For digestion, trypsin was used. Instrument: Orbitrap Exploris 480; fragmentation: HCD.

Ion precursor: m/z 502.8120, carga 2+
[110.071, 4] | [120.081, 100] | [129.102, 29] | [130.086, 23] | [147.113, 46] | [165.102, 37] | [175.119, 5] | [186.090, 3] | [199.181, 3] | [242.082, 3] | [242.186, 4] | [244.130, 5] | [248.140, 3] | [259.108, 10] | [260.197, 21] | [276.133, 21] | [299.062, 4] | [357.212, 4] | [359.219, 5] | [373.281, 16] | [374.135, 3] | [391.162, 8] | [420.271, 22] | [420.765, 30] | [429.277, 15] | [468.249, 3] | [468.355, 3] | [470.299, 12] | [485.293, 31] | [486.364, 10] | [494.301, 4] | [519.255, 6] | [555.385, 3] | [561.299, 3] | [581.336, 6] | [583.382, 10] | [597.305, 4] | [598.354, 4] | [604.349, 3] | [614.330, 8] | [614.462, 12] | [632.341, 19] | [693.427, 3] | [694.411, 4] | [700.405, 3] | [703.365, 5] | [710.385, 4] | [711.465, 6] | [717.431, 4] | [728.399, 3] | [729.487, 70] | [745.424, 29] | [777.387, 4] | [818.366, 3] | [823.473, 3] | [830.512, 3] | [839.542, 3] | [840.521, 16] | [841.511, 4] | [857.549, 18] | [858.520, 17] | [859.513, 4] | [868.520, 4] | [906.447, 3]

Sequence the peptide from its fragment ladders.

The precursor appears at m/z 502.8120 with charge 2+; its neutral mass is 1003.609 Da.

y series, read from the C-terminus, starting from water plus a proton (19.018):
y1 147.113: +128.095 = K
y2 260.197: +113.084 = L/I
y3 373.281: +113.084 = L/I
y4 486.364: +113.083 = L/I
y5 614.462: +128.098 = K
y6 729.487: +115.025 = D
y7 857.549: +128.062 = Q
The gap from the last y ion to the whole peptide (MH+) is 147.07, which corresponds to F

b ladder (N-terminus first), start = proton (1.007):
b2 276.133: +275.126 = maybe F + Q, or K + M(+15.99); order not shown
b3 391.162: +115.029 = D
b4 519.255: +128.093 = K
b5 632.341: +113.086 = L/I
b6 745.424: +113.083 = L/I
From the final b ion to the whole peptide (MH+ minus water): 241.18 = maybe K + L/I; order not shown

The peptide in the match is FQDKILLK, at 1003.607 Da by calculation. The mass differences alone cannot distinguish L from I.

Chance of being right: 99%
Peak identities:
120.081	immonium F
729.487	y_6
147.113	y_1
420.765	y_7-NH3(2+)
129.102	y_1-H2O
745.424	b_6
130.086	y_1-NH3
420.271	y_7-H2O(2+)
276.133	b_2
260.197	y_2
632.341	b_5
857.549	y_7
840.521	y_7-NH3
373.281	y_3
429.277	y_7(2+)
614.462	y_5
470.299	DKIL internal
259.108	b_2-NH3
486.364	y_4
391.162	b_3
614.330	b_5-H2O
519.255	b_4
244.130	DK internal
242.186	y_2-H2O
357.212	DKI internal
717.431	a_6
494.301	prec-NH3(2+)
468.355	y_4-H2O
604.349	a_5
839.542	y_7-H2O
728.399	b_6-NH3
374.135	b_3-NH3
248.140	a_2